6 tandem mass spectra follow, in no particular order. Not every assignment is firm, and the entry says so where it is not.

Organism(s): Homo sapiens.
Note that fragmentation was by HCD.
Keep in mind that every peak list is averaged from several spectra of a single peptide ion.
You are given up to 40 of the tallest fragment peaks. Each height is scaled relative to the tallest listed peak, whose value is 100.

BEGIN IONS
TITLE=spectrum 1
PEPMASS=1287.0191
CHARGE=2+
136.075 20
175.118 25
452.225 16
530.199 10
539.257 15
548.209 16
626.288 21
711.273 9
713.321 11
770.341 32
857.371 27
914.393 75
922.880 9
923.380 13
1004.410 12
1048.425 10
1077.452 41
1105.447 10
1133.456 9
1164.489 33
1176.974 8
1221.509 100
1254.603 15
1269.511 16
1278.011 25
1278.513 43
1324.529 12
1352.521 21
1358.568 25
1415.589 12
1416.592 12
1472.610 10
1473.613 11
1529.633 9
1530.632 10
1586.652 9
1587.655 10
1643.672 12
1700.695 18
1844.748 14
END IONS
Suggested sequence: YGSGGGSYGSGGGGGGHGSYGSGSSSGGYR - secure, 99%
Monoisotopic mass: 2572.0235 Da; Intensity explained: 92%
Fragment annotation:
mz,ion
1221.509,y13
914.393,y10
1278.513,precursor-17^2
1077.452,y11
1164.489,y12
770.341,y8
857.371,y9
175.118,y1
1278.011,precursor-18^2
1358.568,y14
1352.521,b17
626.288,y6
136.075,Imm-Y
1700.695,y20
548.209,b7-18
452.225,y4
539.257,y5
1844.748,y22
923.380,y22^2+i
1004.410,y23^2
1416.592,y15+i
1643.672,y19
1324.529,a17
1415.589,y15
713.321,y7
1473.613,y16+i
1530.632,y17+i
1587.655,y18+i
1472.610,y16
1529.633,y17
1586.652,y18
922.880,y22^2
1133.456,y27^2
711.273,b8-18
1176.974,y28^2

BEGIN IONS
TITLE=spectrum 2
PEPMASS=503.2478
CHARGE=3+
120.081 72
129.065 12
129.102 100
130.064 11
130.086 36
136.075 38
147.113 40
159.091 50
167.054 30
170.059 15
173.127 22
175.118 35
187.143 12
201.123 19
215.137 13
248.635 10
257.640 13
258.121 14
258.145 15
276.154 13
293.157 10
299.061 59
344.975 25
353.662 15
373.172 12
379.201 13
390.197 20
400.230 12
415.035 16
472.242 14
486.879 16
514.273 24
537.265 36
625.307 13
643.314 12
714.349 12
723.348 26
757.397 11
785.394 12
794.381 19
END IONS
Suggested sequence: NRKDAEAWFNEK - secure, 99%
Monoisotopic mass: 1506.7215 Da; Intensity explained: 62%
Fragment annotation:
mz,ion
129.102,y1-18
120.081,Imm-F
159.091,Imm-W
147.113,y1
130.086,y1-17
537.265,y4
723.348,y5
514.273,b4
390.197,y3
794.381,y6
258.145,y2-18
353.662,y5-17^2
258.121,int AW
257.640,b4^2
276.154,y2
373.172,y3-17
785.394,b7
400.230,int RKD
714.349,b6
757.397,a7
130.064,y2-17^2
248.635,b4-18^2
293.157,b5^2

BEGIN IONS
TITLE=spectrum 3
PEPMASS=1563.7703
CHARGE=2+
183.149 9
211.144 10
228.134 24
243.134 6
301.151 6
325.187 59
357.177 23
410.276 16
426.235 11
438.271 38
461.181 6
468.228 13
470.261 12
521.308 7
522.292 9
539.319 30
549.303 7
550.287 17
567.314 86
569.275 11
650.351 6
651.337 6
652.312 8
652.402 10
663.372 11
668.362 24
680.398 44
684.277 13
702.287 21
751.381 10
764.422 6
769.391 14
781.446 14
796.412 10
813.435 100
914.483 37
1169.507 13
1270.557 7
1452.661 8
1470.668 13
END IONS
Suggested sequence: SGGVC(cam)GPSPPC(cam)ITTVSVNESLLTPLNLEID - probable, 90%
Monoisotopic mass: 3125.5261 Da; Intensity explained: 69%
Fragment annotation:
mz,ion
813.435,y7
567.314,int PLNLE
325.187,int PLN
680.398,int PLNLEI
438.271,int PLNL
914.483,y8
357.177,int NLE
702.287,b8
1169.507,b12
1470.668,b15
684.277,b8-18
468.228,int PPC(cam)I
470.261,int LNLE
426.235,int TPLN
569.275,int PPC(cam)IT
796.412,y7-17
652.312,int PSPPC(cam)I
1452.661,b15-18
1270.557,b13
461.181,b5
301.151,b4

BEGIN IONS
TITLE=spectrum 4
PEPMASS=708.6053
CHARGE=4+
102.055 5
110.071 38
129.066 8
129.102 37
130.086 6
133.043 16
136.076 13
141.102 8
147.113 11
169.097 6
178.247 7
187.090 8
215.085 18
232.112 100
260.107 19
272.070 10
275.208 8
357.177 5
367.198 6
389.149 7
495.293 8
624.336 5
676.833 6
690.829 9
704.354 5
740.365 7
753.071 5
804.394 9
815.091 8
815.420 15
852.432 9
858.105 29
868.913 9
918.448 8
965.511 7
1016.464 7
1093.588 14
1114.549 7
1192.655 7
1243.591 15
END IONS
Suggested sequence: C(cam)VEADSGRLASELNHVQEVLEGYKK - probable, 90%
Monoisotopic mass: 2830.3920 Da; Intensity explained: 69%
Fragment annotation:
mz,ion
232.112,a2
110.071,Imm-H
129.102,y1-18
858.105,y23^3
260.107,b2
133.043,a1
815.420,y22^3+i
1093.588,y9
136.076,Imm-Y
147.113,y1
815.091,y22^3
495.293,y4
275.208,y2
389.149,b3
1192.655,y10
130.086,y1-17
357.177,int ELN
753.071,y20^3
704.354,precursor-17^4
102.055,Imm-E
624.336,y5

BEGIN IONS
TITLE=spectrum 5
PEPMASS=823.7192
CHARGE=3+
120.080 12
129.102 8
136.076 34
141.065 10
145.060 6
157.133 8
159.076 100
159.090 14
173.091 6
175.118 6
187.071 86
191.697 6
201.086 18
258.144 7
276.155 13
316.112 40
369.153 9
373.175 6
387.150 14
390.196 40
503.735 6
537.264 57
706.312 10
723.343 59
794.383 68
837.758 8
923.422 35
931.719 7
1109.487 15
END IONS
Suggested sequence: EYEALAEQNRRDAEAWFNEK - probable, 90%
Monoisotopic mass: 2468.1357 Da; Intensity explained: 91%
Fragment annotation:
mz,ion
159.076,int DA-28
187.071,int DA
794.383,y6
723.343,y5
537.264,y4
390.196,y3
316.112,int DAE
923.422,y7
136.076,Imm-Y
201.086,int EA
1109.487,y9
159.090,Imm-W
387.150,int DAEA
276.155,y2
120.080,Imm-F
706.312,y5-17
129.102,y1-18
258.144,y2-18
173.091,int EA-28
373.175,y3-17

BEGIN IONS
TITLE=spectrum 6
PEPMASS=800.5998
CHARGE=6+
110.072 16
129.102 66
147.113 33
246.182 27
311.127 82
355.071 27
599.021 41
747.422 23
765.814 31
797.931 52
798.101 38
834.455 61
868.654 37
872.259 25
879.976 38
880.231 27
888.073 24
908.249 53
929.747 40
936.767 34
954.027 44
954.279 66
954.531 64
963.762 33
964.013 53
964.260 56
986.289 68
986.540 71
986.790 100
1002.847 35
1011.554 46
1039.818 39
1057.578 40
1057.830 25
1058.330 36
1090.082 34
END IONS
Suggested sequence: KSDLEANVEALIQEIDFLRRLYEEEIRILQSHISDTSVVVK - uncertain, 60%
Fragment annotation:
mz,ion
129.102,y1-18
954.531,y17-17^2+i
834.455,y8
954.027,y17-17^2
599.021,y16^3
147.113,y1
246.182,y2
747.422,y7
110.072,Imm-H